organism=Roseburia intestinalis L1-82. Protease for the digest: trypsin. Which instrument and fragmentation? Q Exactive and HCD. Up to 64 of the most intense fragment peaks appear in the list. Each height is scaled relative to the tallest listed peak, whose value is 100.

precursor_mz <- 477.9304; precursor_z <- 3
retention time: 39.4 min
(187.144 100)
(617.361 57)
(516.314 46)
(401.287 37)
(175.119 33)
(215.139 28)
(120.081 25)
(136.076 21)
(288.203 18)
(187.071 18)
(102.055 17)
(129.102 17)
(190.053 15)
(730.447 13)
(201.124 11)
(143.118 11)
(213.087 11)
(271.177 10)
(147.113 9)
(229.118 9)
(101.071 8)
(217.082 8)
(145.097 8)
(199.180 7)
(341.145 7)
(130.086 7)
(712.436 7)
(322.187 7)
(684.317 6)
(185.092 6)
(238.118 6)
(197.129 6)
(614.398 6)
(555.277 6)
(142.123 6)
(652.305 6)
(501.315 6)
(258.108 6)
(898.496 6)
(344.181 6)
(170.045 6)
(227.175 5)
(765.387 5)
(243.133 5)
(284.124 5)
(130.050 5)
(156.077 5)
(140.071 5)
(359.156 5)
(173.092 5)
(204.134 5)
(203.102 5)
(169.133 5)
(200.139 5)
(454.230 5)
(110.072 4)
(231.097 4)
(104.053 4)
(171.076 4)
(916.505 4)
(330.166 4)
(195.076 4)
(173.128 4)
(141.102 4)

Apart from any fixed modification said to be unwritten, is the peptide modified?
No, nothing to report.

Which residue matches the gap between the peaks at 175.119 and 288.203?
The two peaks differ by 113.084; this matches leucine or isoleucine (L/I), residue mass 113.084.

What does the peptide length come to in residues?
The peptide has 13 residues.

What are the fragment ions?
y1 at 175.119 | y2 at 288.203 | y3 at 401.287 | y4 at 516.314 | y5 at 617.361 | y6 at 730.447 | y8 at 916.505 | b2 at 215.139 | b3 at 344.181 | y2-NH3 at 271.177 | y6-H2O at 712.436 | y8-H2O at 898.496 | b2-H2O at 197.129 | b6-H2O at 555.277 | b7-H2O at 684.317 | a2 at 187.144 | int. TA-CO at 145.097 | int. TA at 173.092 | int. GE at 187.071 | int. II-CO at 199.180 | int. DI-CO at 201.124 | int. ET-CO at 203.102 | int. ET-H2O at 213.087 | int. TD at 217.082 | int. II at 227.175 | int. DI at 229.118 | int. ET at 231.097 | int. IE at 243.133 | int. AGE at 258.108 | int. LTD at 330.166 | int. ETAG at 359.156 | immonium E at 102.055

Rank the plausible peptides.
TIETAGELTDIIR
How sure: 99%

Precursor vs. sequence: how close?
Error in ppm: +5.4 (calculated m/z 477.9278).

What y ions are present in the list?
y1, y2, y3, y4, y5, y6 and y8.